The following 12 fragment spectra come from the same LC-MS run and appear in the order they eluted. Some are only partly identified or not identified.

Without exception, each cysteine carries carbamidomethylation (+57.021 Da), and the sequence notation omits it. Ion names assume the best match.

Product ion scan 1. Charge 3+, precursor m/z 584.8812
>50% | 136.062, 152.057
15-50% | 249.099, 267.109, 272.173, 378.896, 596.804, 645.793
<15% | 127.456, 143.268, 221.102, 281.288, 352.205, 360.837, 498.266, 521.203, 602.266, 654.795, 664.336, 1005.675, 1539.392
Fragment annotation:
| m/z | ion |
|---|---|
| 249.099 | b2-H2O |
| 272.173 | y2 |
| 267.109 | b2 |
| 498.266 | y4 |
| 664.336 | y6-H3PO4 |
Proposed peptide: EHPHS[Phospho]RS[Phospho]PS[Phospho]PEPR - more likely than not, 80%

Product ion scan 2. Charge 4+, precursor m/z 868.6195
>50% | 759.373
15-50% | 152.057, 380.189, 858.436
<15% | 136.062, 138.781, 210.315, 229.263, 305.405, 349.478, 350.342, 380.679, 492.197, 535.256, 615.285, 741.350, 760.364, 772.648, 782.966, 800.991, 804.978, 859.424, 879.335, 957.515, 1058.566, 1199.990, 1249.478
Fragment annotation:
| m/z | ion |
|---|---|
| 759.373 | y7 |
| 858.436 | y8 |
| 380.189 | y7^2+ |
| 879.335 | b8-H3PO4 |
| 957.515 | y9 |
| 615.285 | b6-H3PO4 |
| 1058.566 | y10 |
| 804.978 | b23^3+ |
| 741.350 | y7-H2O |
Proposed peptide: SSSQRS[Phospho]PS[Phospho]PGPNHTSNSSNASNATVVPQNSSAR picked at isotope +1 - less likely, 15%; S[Phospho]SSQRSPS[Phospho]PGPNHTSNSSNASNATVVPQNSSAR picked at isotope +1 - less likely, 10%
The peaks do not settle the modification site.

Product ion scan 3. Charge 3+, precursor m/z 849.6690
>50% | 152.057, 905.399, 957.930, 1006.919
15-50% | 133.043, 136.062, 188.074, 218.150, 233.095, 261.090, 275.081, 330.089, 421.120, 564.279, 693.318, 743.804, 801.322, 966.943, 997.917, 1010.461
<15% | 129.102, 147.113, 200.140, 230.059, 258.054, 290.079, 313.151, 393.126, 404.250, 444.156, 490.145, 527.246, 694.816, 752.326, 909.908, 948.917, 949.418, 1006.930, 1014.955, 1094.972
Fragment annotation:
| m/z | ion |
|---|---|
| 957.930 | y18-H3PO4^2+ |
| 1006.919 | y18^2+ |
| 905.399 | y8 |
| 261.090 | b2 |
| 233.095 | a2 |
| 743.804 | y13^2+ |
| 421.120 | b3 |
| 133.043 | C(cam) immonium |
| 801.322 | y14^2+ |
| 275.081 | CN internal |
| 218.150 | y2 |
| 997.917 | y18-H2O^2+ |
| 693.318 | y6 |
| 564.279 | y5 |
| 694.816 | y13-H3PO4^2+ |
| 1014.955 | y19-H3PO4^2+ |
| 1094.972 | y20-H3PO4^2+ |
| 129.102 | y1-H2O |
| 752.326 | y14-H3PO4^2+ |
| 527.246 | PSQVN[Deamidated] internal |
| 313.151 | PSQ internal |
| 200.140 | y2-H2O |
| 147.113 | y1 |
| 290.079 | EC internal |
| 393.126 | a3 |
| 404.250 | y4 |
Proposed peptide: MECNPSQVN[Deamidated]GSRNS[Phospho]PDECSVAK - highly likely, 90%
Molecular formula: C95H156N31O43PS3
Intensity explained: 72%
Protein's organism: Homo sapiens
Residues the ladder does not order: M1-E2, P5-V8, G10-S14, P15-D16, S19-V20

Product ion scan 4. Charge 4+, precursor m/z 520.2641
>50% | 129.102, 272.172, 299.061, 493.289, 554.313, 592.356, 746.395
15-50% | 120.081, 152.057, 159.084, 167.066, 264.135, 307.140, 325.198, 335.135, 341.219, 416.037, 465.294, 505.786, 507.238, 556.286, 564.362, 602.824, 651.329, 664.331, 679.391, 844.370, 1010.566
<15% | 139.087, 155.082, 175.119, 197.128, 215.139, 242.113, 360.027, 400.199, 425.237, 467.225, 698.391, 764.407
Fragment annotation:
| m/z | ion |
|---|---|
| 746.395 | y8-H3PO4 |
| 493.289 | b5 |
| 272.172 | y2 |
| 592.356 | b6 |
| 564.362 | a6 |
| 844.370 | y8 |
| 679.391 | b7 |
| 556.286 | PGSWK internal |
| 325.198 | b3 |
| 465.294 | a5 |
| 242.113 | SPG internal |
| 175.119 | y1 |
| 467.225 | y13^3+ |
Proposed peptide: RPAPAVSPGSWKPGPPGS[Phospho]PR - highly likely, 85%
Molecular formula: C90H141N28O27P
Intensity explained: 42%
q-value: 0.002
Protein's organism: Homo sapiens
Residues the ladder does not order: R1-A3, P4-A5, P8-K12, P13-S18

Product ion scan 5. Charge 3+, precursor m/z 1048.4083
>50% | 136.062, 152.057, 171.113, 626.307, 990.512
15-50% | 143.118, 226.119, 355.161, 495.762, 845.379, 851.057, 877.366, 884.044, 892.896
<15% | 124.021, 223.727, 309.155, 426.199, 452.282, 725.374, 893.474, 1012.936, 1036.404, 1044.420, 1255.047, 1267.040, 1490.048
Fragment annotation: nothing assigned
Proposed peptide: no peptide assigned

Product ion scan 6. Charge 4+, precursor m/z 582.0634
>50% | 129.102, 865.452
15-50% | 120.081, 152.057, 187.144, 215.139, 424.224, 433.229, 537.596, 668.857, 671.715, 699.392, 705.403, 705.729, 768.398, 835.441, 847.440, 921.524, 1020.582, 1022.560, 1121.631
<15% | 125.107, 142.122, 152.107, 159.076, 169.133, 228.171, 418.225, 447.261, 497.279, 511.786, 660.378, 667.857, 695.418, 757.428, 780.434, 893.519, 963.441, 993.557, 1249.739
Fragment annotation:
| m/z | ion |
|---|---|
| 865.452 | y8-H3PO4 |
| 129.102 | y1-H2O |
| 187.144 | a2 |
| 433.229 | y8-H3PO4^2+ |
| 768.398 | y7-H3PO4 |
| 215.139 | b2 |
| 893.519 | b9 |
| 695.418 | b7 |
| 447.261 | b9^2+ |
| 497.279 | y9-H3PO4^2+ |
Proposed peptide: LTGGRPLPTLEVKPPDRPSS[Phospho]K - about even, 60%; LTGGRPLPTLEVKPPDRPS[Phospho]SK - less likely, 30%
The peaks do not settle the modification site.
Protein's organism: Homo sapiens

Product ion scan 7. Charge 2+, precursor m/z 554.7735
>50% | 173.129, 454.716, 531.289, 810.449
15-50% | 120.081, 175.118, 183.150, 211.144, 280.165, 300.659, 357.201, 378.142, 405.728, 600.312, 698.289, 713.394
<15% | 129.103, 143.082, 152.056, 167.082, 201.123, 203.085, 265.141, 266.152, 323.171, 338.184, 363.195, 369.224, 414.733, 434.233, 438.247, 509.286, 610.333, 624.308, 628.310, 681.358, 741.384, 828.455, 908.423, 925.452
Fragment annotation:
| m/z | ion |
|---|---|
| 454.716 | y8^2+ |
| 531.289 | y5 |
| 810.449 | y8-H3PO4 |
| 173.129 | a2 |
| 600.312 | y6-H3PO4 |
| 300.659 | y6-H3PO4^2+ |
| 405.728 | y8-H3PO4^2+ |
| 713.394 | y7-H3PO4 |
| 183.150 | LP-CO internal |
| 211.144 | LP internal |
| 378.142 | PLS[Phospho] internal |
| 175.118 | y1 |
| 280.165 | b3-H2O |
| 357.201 | y7-H3PO4^2+ |
| 698.289 | y6 |
| 201.123 | b2 |
| 908.423 | y8 |
| 434.233 | y4 |
| 363.195 | y3 |
| 266.152 | y5^2+ |
Proposed peptide: SLPLS[Phospho]PASTR - almost certain, 99%
Molecular formula: C44H78N13O18P
Intensity explained: 87%
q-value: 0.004
Protein's organism: Homo sapiens
Residues the ladder does not order: S1-L2, P3-L4, S8-T9

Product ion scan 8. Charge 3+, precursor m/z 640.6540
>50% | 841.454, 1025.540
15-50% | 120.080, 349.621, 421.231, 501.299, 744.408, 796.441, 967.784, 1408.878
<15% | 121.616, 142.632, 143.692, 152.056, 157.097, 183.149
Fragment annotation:
| m/z | ion |
|---|---|
| 841.454 | y8 |
| 1025.540 | y10 |
| 421.231 | y8^2+ |
| 796.441 | b8-H3PO4 |
| 501.299 | y5 |
| 744.408 | y7 |
| 157.097 | y3-H2O^2+ |
Proposed peptide: LKS[Phospho]PSMAVPSPGWVASPK picked at isotope +1 - about even, 50%; LKSPS[Phospho]MAVPSPGWVASPK picked at isotope +1 - less likely, 10%
The peaks do not settle the modification site.

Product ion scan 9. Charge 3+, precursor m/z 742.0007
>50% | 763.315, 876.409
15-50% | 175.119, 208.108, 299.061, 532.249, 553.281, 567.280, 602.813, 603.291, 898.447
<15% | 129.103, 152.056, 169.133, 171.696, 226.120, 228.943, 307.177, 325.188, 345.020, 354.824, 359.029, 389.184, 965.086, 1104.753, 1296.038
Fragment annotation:
| m/z | ion |
|---|---|
| 763.315 | y7 |
| 876.409 | y8 |
| 532.249 | y5 |
| 603.291 | y6 |
| 898.447 | b8 |
| 175.119 | y1 |
| 389.184 | PYQ internal |
| 226.120 | QP internal |
Proposed peptide: IPYQPMPASS[Phospho]PVICAGGQDR - more likely than not, 65%; IPYQPMPAS[Phospho]SPVICAGGQDR - less likely, 15%; IPY[Phospho]QPMPASSPVICAGGQDR - less likely, 5%
The peaks do not settle the modification site.
Protein's organism: Homo sapiens

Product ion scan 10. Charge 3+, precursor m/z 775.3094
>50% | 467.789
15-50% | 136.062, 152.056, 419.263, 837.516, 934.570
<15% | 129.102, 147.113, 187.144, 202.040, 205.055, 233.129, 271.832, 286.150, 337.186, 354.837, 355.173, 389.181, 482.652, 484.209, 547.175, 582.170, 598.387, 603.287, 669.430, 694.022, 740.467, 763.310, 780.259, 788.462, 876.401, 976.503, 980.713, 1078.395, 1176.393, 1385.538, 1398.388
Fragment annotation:
| m/z | ion |
|---|---|
| 467.789 | y9^2+ |
| 934.570 | y9 |
| 837.516 | y8 |
| 419.263 | y8^2+ |
| 598.387 | y5 |
| 286.150 | b2 |
| 484.209 | b4-H3PO4 |
| 740.467 | y7 |
| 337.186 | PPAA internal |
| 355.173 | b3-H3PO4 |
| 780.259 | b6-H3PO4 |
| 187.144 | y3^2+ |
| 669.430 | y6 |
| 129.102 | y1-H2O |
| 147.113 | y1 |
Proposed peptide: RES[Phospho]ES[Phospho]ES[Phospho]DETPPAAPQLIK - more likely than not, 70%; RES[Phospho]ES[Phospho]ESDET[Phospho]PPAAPQLIK - less likely, 20%; RES[Phospho]ESES[Phospho]DET[Phospho]PPAAPQLIK - less likely, 5%
The peaks do not settle the modification site.
Protein's organism: Homo sapiens

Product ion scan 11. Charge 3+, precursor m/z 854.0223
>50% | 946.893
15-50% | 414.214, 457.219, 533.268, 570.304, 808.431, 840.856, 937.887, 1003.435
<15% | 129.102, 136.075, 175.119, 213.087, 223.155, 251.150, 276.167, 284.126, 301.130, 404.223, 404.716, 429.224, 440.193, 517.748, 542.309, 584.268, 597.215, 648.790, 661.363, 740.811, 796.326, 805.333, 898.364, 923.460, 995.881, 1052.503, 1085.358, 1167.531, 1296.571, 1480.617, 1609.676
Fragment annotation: nothing assigned
Proposed peptide: not identified

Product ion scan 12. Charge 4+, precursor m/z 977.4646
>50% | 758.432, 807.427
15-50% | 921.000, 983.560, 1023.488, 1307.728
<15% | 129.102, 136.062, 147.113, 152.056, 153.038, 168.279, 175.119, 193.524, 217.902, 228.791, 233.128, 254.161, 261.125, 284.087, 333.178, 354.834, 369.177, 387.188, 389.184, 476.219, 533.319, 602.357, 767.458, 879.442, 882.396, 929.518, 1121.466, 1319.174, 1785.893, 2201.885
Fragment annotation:
| m/z | ion |
|---|---|
| 758.432 | y7 |
| 807.427 | y15^2+ |
| 983.560 | y10 |
| 389.184 | PYQ internal |
| 233.128 | PY-CO internal |
| 387.188 | y4-NH3 |
| 476.219 | PYQS internal |
| 129.102 | y1-H2O |
| 254.161 | PR internal |
| 261.125 | PY internal |
| 333.178 | y3 |
| 147.113 | y1 |
| 284.087 | b3-H2O |
Proposed peptide: EN[Deamidated]GLPYQSPSVPGSMKLS[Phospho]PQDPRPLS[Phospho]PGALQLAGEK - about even, 55%

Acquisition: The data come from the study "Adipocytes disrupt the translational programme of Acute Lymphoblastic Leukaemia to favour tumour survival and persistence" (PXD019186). The biological material was derived from Homo sapiens. The digesting enzyme was trypsin. Acquired on Q Exactive.